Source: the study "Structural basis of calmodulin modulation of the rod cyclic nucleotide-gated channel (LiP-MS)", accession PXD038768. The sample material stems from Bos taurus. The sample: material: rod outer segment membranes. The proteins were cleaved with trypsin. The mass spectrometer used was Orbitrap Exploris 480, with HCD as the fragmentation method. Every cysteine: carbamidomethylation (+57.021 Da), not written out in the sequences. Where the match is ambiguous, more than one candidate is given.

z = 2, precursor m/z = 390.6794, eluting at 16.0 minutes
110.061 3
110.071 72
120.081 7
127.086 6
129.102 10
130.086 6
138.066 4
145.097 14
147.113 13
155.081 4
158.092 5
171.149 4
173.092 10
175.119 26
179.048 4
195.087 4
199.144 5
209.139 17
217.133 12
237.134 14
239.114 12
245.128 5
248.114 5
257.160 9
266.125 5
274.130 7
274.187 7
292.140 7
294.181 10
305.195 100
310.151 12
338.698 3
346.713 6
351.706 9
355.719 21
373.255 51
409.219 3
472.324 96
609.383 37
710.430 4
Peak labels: no assignments
Top hit: unknown